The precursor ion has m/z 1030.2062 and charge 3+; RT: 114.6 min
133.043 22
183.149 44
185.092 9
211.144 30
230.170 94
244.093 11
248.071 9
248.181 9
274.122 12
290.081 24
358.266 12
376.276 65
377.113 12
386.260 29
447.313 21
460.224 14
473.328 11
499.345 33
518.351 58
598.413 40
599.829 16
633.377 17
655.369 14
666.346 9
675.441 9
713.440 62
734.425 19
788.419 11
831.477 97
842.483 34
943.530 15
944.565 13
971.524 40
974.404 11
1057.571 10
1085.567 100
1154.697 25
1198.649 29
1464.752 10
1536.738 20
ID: [TMT6plex]-GVLVDEENIC[Carbamidomethyl]ESC[Carbamidomethyl]LSPILPTDAAK[TMT6plex]
Est. probability: 0.99
Modified residues: a TMT 6/10/11-plex tag on the N-terminus, carbamidomethylation on C10, carbamidomethylation on C13 and a TMT 6/10/11-plex tag on K24 | Molecular formula: C127[13C]8H224N30[15N]2O45S2 | Precursor mass error: +3.0 ppm | Matched intensity: 88% | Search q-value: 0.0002 | Residues whose order the peaks leave open: G1-V2, C10-S15, P16-I17
Annotation: y1+ 376.276, y2+ 447.313, y3+ 518.351, y4+ 633.377, y5+ 734.425, y6+ 831.477, y7+ 944.565, y9+ 1154.697, b2+ 386.260, b3+ 499.345, b4+ 598.413, b5+ 713.440, b6+ 842.483, b7+ 971.524, b8+ 1085.567, b9+ 1198.649, a2+ 358.266, a7+ 943.530, a8+ 1057.571, int. PI-CO 183.149, int. SP 185.092, int. PI 211.144, int. EN 244.093, int. SC[Carbamidomethyl] 248.071, int. IC[Carbamidomethyl] 274.122, int. C[Carbamidomethyl]E 290.081, int. C[Carbamidomethyl]ES 377.113, imm C(cam) 133.043, tag ion 230.170

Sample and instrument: The sample was sourced from Mus musculus. Sample details: material: spinal cord, Triton X-100 insoluble fraction; extract: 0.5% Triton X-100 insoluble fraction. Cleaved with trypsin. Acquisition instrument: Orbitrap Fusion Lumos.